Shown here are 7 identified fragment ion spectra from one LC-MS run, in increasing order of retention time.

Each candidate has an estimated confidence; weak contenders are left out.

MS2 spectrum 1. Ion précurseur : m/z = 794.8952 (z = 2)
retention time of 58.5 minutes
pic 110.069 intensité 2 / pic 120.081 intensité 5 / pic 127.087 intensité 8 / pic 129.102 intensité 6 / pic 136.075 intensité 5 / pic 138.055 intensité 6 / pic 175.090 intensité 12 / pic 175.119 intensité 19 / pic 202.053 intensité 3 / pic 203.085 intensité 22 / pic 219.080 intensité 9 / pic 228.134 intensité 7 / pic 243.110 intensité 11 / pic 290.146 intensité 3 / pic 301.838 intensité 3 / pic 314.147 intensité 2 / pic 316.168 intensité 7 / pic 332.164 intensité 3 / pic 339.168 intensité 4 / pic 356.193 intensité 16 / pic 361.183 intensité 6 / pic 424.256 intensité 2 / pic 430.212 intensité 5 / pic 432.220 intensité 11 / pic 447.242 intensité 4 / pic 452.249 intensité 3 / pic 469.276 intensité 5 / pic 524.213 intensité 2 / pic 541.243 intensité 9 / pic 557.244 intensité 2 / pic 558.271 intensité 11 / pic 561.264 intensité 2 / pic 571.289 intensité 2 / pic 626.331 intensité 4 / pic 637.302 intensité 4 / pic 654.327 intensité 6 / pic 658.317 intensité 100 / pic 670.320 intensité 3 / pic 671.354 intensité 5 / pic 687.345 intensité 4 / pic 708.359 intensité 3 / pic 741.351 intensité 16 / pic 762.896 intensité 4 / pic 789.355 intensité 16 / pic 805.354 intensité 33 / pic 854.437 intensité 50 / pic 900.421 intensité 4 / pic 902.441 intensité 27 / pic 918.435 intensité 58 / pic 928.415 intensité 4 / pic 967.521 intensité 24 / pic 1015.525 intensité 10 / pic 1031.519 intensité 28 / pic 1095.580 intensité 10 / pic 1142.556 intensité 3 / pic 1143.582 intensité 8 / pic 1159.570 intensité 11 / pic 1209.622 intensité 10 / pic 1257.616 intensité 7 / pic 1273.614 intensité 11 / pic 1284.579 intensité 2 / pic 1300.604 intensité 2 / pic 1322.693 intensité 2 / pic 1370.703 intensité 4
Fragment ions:
- y1, 175.119
- y2, 290.146
- y3, 361.183
- y4, 432.220
- y5, 561.264
- y6, 658.317
- y7, 805.354
- y8, 918.435
- y9, 1031.519
- y10, 1159.570
- y11, 1273.614
- b2, 203.085
- b3, 316.168
- b4, 430.212
- b5, 558.271
- b6, 671.354
- y7-CH4SO, 741.351
- y8-CH4SO, 854.437
- y8-H2O, 900.421
- y9-CH4SO, 967.521
- y10-CH4SO, 1095.580
- y10-NH3, 1142.556
- y10-H2O 2+, 571.289
- y11-CH4SO, 1209.622
- b5-NH3, 541.243
- b6-NH3, 654.327
- a2, 175.090
- precursor-CH4SO 2+, 762.896
- internal-LN, 228.134
- internal-NQ, 243.110
- internal-LNQ, 356.193
- internal-LNQI, 469.276
Peptide candidates:
#1 AMLNQILM(+15.99)PEAADR 99%
Mods: oxidation on M8 | Elemental formula: C66H113N19O22S2 | Protein's organism: Sordaria macrospora

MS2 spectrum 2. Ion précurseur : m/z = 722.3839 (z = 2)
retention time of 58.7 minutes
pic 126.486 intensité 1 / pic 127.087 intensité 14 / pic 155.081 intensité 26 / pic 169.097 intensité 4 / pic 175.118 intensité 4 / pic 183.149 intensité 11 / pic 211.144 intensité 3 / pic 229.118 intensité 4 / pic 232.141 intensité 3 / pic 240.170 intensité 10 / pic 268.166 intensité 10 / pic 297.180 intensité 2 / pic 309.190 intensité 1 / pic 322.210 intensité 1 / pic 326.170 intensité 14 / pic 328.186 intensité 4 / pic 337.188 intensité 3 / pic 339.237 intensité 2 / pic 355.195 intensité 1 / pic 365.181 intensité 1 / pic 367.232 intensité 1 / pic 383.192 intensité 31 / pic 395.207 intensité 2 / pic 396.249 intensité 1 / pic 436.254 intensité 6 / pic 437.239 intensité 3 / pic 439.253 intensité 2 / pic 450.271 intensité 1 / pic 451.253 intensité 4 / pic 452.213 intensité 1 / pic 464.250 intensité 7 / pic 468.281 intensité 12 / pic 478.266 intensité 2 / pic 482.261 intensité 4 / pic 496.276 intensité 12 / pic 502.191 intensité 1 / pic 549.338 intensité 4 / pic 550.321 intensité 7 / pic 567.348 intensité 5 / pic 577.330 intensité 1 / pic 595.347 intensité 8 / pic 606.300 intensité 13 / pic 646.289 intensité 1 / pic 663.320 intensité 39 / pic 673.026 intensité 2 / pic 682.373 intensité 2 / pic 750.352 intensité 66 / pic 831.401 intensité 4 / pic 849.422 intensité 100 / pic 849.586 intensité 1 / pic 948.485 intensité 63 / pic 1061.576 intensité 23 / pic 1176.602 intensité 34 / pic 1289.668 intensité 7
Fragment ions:
- y1, 175.118
- y2, 232.141
- y3, 395.207
- y5, 606.300
- y6, 663.320
- y7, 750.352
- y8, 849.422
- y9, 948.485
- y10, 1061.576
- y11, 1176.602
- b2, 155.081
- b3, 268.166
- b4, 383.192
- b5, 496.276
- b6, 595.347
- y6-NH3, 646.289
- b4-H2O, 365.181
- b5-H2O, 478.266
- b6-H2O, 577.330
- a2, 127.087
- a3, 240.170
- a4, 355.195
- a5, 468.281
- a6, 567.348
- internal-PI-CO, 183.149
- internal-PI, 211.144
- internal-ID, 229.118
- internal-PID, 326.170
- internal-DLV, 328.186
- internal-PIDL, 439.253
Peptide candidates:
#1 GPIDLVVSGPNYGR 99%
Mods: none | Elemental formula: C64H102N18O20 | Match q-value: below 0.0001 | Protein's organism: Sordaria macrospora

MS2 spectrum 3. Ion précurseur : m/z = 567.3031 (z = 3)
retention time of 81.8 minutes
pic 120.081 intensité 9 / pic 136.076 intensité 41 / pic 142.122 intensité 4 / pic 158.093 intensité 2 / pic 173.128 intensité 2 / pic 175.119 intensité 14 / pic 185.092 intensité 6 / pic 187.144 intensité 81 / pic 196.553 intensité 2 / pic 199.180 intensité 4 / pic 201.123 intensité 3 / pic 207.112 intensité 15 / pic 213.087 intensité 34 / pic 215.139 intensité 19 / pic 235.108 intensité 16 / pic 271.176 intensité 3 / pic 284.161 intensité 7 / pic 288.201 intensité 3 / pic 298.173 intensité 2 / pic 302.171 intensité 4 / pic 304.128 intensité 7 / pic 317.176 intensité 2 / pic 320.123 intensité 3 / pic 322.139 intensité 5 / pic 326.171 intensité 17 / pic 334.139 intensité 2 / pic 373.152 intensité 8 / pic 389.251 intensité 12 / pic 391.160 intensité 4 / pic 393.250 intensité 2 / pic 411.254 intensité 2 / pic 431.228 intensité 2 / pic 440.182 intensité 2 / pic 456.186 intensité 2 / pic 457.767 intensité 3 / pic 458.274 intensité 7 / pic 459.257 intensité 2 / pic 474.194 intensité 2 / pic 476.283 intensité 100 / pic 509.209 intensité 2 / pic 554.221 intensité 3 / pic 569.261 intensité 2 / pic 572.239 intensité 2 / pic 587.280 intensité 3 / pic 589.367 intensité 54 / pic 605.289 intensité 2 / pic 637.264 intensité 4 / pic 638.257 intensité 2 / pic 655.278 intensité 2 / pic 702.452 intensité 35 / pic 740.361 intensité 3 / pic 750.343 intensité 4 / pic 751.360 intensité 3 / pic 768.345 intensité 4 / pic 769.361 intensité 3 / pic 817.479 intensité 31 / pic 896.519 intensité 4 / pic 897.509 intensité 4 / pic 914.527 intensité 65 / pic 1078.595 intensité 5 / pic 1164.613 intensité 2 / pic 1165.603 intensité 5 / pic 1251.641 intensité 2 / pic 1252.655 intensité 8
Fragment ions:
- y1, 175.119
- y2, 288.201
- y3, 389.251
- y4, 476.283
- y5, 589.367
- y6, 702.452
- y7, 817.479
- y8, 914.527
- y8 2+, 457.767
- y10, 1164.613
- y11, 1251.641
- b2, 215.139
- b3, 302.171
- y1-NH3, 158.093
- y2-NH3, 271.176
- y4-H2O, 458.274
- y4-NH3, 459.257
- y8-H2O, 896.519
- y8-NH3, 897.509
- b3-H2O, 284.161
- b4-H2O, 431.228
- b6-H2O, 605.289
- b7-H2O, 768.345
- a2, 187.144
- internal-IS-CO, 173.128
- internal-PD-CO, 185.092
- internal-IS, 201.123
- internal-SF-CO, 207.112
- internal-PD, 213.087
- internal-SF, 235.108
- internal-SFS-H2O, 304.128
- internal-SFS, 322.139
- internal-PDL, 326.171
- F immonium, 120.081
- Y immonium, 136.076
Peptide candidates:
#1 TISFSSYPDLISTLR 99%
Mods: none | Elemental formula: C77H122N18O25 | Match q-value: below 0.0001 | Protein's organism: Sordaria macrospora

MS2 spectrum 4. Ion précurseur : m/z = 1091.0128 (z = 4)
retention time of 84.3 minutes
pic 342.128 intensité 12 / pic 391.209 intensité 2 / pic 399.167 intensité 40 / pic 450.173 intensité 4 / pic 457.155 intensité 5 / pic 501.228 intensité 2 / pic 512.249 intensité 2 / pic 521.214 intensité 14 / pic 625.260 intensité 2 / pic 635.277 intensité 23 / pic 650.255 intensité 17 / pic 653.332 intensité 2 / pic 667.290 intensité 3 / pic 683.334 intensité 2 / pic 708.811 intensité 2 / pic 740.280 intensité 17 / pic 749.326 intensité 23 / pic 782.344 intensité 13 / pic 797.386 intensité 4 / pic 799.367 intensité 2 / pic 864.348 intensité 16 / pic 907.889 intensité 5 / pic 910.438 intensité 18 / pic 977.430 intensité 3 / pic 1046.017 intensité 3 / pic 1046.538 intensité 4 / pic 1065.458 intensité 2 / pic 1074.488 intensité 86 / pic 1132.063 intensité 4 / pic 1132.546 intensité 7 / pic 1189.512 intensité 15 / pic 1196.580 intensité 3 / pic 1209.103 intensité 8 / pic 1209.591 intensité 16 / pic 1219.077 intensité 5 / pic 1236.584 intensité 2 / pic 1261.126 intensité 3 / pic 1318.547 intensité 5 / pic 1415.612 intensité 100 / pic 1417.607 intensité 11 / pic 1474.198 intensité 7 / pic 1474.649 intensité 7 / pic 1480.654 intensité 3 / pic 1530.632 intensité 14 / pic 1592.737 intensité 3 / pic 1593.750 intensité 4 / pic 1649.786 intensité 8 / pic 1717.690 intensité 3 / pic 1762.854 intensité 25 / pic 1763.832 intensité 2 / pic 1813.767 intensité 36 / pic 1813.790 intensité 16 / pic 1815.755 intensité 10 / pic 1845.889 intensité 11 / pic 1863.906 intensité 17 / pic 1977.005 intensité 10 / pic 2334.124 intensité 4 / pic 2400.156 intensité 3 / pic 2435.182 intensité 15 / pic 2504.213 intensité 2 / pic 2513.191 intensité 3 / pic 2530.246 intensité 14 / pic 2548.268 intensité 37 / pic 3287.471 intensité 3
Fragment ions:
- y3, 450.173
- y4, 521.214
- y5, 650.255
- y6, 749.326
- y7, 864.348
- y8, 977.430
- y9, 1074.488
- y10, 1189.512
- y11, 1318.547
- y12, 1415.612
- y13, 1530.632
- y15, 1813.767
- b3, 391.209
- b5, 635.277
- b6, 782.344
- b7, 910.438
- b10, 1236.584
- b15, 1649.786
- b16, 1762.854
- b17, 1863.906
- b18, 1977.005
- b19 2+, 1046.017
- b21 2+, 1132.063
- b22, 2334.124
- b23, 2435.182
- b24, 2548.268
- b17-H2O, 1845.889
- b23-H2O 2+, 1209.103
- b23-NH3 2+, 1209.591
- b24-H2O, 2530.246
- internal-DPE, 342.128
- internal-PWD, 399.167
- internal-DPED, 457.155
- internal-LPWD, 512.249
- internal-PWDPE, 625.260
- internal-PEDPLD, 667.290
Peptide candidates:
#1 AYREDFKPTQGGEIGITLNGDATLPWDPEDPLDVEAC(+57.02)DR 99%
Mods: carbamidomethylation on C37 | Elemental formula: C189H286N50O67S | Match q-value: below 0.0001 | Protein's organism: Sordaria macrospora

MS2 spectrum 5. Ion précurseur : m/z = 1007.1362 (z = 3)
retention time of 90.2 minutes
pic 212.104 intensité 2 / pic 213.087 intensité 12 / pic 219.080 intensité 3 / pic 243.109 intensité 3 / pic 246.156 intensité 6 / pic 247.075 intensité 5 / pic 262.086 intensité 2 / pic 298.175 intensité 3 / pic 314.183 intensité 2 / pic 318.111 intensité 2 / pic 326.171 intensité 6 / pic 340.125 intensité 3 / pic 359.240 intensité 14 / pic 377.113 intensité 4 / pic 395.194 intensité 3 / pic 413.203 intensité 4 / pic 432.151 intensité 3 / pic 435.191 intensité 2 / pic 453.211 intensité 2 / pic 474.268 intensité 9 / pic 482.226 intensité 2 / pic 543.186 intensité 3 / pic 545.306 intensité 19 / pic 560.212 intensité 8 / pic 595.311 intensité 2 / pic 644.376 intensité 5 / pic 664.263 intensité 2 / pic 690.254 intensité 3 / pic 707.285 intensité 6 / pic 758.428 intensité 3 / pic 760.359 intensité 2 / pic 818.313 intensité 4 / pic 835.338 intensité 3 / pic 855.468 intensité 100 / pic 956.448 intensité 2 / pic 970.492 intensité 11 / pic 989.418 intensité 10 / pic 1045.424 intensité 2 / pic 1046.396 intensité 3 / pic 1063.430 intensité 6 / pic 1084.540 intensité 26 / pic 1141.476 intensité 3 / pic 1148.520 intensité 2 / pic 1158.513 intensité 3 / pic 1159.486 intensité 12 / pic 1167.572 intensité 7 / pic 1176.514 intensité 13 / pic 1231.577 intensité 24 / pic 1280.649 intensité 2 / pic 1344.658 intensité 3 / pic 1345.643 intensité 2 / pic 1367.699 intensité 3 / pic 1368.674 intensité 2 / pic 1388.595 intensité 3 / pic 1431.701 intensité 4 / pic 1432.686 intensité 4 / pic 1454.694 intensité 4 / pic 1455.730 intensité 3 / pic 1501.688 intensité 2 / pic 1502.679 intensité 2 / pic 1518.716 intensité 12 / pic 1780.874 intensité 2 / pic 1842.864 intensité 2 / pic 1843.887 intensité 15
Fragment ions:
- y2, 246.156
- y3, 359.240
- y4, 474.268
- y5, 545.306
- y6, 644.376
- y7, 758.428
- y8, 855.468
- y9, 970.492
- y10, 1084.540
- y11, 1231.577
- y12, 1344.658
- y13, 1431.701
- y14, 1518.716
- y17, 1843.887
- b2, 247.075
- b3, 318.111
- b4, 432.151
- b5, 560.212
- b6, 707.285
- b7, 835.338
- b11, 1063.430
- b12, 1176.514
- b14, 1388.595
- b15, 1501.688
- y11-CH4SO, 1167.572
- y13-CH4SO, 1367.699
- b5-NH3, 543.186
- b6-NH3, 690.254
- b7-NH3, 818.313
- b11-H2O, 1045.424
- b11-NH3, 1046.396
- b12-H2O, 1158.513
- b12-NH3, 1159.486
- a2, 219.080
- a12, 1148.520
- internal-PN, 212.104
- internal-PD, 213.087
- internal-NQ, 243.109
- internal-M(+15.99)N, 262.086
- internal-LPD, 326.171
- internal-M(+15.99)ND, 377.113
- internal-PDIS, 413.203
- internal-SSLM(+15.99), 435.191
- b15 isotope, 1502.679
Peptide candidates:
#1 DMANQFQGGGGLPDISSLM(+15.99)NDPNVADLAR 99%
Mods: oxidation on M19 | Elemental formula: C125H199N37O46S2 | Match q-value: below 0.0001 | Protein's organism: Sordaria macrospora

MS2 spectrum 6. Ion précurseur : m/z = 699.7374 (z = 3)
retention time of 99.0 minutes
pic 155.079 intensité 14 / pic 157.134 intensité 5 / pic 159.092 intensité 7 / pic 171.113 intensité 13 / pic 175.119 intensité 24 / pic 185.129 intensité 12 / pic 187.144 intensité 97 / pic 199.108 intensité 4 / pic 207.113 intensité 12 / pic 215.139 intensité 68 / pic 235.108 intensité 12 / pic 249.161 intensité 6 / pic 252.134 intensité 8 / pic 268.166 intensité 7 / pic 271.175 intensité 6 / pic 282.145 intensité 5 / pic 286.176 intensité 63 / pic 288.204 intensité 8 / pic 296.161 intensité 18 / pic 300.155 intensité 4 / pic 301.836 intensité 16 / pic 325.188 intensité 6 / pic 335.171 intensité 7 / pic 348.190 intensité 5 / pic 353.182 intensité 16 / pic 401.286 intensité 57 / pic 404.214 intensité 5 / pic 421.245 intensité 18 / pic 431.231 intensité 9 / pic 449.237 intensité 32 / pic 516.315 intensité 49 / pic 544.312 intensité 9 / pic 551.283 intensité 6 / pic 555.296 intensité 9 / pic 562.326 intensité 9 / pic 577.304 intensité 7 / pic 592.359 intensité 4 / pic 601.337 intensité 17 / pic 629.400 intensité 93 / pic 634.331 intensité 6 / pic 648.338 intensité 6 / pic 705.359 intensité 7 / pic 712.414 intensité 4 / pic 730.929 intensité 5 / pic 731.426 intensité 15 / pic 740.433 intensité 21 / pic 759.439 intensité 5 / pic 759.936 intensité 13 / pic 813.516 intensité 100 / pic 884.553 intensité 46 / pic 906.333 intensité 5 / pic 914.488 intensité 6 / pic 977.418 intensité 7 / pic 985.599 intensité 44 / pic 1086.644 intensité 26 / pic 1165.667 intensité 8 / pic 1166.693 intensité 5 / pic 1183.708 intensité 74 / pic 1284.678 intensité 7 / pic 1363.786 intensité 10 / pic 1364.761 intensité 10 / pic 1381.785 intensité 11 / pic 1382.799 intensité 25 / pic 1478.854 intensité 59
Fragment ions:
- y1, 175.119
- y2, 288.204
- y3, 401.286
- y4, 516.315
- y5, 629.400
- y7, 813.516
- y8, 884.553
- y9, 985.599
- y10, 1086.644
- y11, 1183.708
- y11 2+, 592.359
- y13, 1381.785
- y14, 1478.854
- b2, 215.139
- b3, 286.176
- b4, 449.237
- b5, 562.326
- b9, 914.488
- b13, 1284.678
- y2-NH3, 271.175
- y11-NH3, 1166.693
- y13-H2O, 1363.786
- y13-NH3, 1364.761
- y14-H2O 2+, 730.929
- y14-NH3 2+, 731.426
- y15-H2O 2+, 759.439
- y15-NH3 2+, 759.936
- b3-H2O, 268.166
- b4-H2O, 431.231
- b5-H2O, 544.312
- b6-H2O, 601.337
- a2, 187.144
- a4, 421.245
- internal-LA-CO, 157.134
- internal-LG, 171.113
- internal-LA, 185.129
- internal-PT, 199.108
- internal-AY-CO, 207.113
- internal-AY, 235.108
- internal-GPP, 252.134
- internal-TPT-H2O, 282.145
- internal-PPT, 296.161
- internal-TPT, 300.155
- internal-LAY, 348.190
- internal-GPPT, 353.182
Peptide candidates:
#1 TLAYLGPPTPTTALAIDLIR 99%
Mods: none | Elemental formula: C97H161N23O28 | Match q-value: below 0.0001 | Protein's organism: Sordaria macrospora

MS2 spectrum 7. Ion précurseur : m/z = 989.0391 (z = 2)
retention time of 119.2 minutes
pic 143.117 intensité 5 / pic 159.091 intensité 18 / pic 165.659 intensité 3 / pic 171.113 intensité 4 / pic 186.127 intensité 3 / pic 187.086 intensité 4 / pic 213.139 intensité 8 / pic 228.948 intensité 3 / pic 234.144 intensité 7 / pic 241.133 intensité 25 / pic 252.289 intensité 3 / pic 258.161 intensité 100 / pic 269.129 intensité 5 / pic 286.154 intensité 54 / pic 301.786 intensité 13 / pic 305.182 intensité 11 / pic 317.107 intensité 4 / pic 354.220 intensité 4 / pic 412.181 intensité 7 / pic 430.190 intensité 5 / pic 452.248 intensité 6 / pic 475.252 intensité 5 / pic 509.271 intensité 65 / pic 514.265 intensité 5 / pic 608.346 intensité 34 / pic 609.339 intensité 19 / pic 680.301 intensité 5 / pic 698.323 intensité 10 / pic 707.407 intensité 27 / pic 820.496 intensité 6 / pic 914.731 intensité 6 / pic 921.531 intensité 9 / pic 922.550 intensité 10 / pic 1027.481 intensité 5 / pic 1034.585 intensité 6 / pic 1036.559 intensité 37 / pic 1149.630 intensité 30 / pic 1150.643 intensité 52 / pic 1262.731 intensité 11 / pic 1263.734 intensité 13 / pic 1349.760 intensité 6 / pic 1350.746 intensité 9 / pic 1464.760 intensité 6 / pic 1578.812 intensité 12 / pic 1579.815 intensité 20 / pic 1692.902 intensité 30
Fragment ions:
- y2, 234.144
- y3, 305.182
- y4, 452.248
- y5, 509.271
- y6, 608.346
- y7, 707.407
- y8, 820.496
- y9, 921.531
- y10, 1036.559
- y12, 1262.731
- y13, 1349.760
- b2, 286.154
- b4, 514.265
- a2, 258.161
- internal-DNS, 317.107
- internal-LDNS, 430.190
- W immonium, 159.091
- y12 isotope, 1263.734
Peptide candidates:
#1 WVLDNSLLDTIVVGFASK 99%
Mods: none | Elemental formula: C92H145N21O27 | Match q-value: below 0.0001 | Protein's organism: Sordaria macrospora

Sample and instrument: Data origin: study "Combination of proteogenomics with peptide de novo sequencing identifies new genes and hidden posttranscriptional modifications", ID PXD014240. The sample originates from Sordaria macrospora. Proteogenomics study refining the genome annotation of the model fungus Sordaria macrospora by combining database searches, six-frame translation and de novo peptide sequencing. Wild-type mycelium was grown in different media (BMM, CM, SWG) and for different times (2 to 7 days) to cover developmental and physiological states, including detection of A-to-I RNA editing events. Conditions of this sample: strain: R19027 (wild type); genotype: wild type; genome: PRJNA391581; material: mycelium; time: 7 days; medium: BMM liquid medium; method: trypsin digestion, pH 8. Enzymatic digestion was performed using trypsin.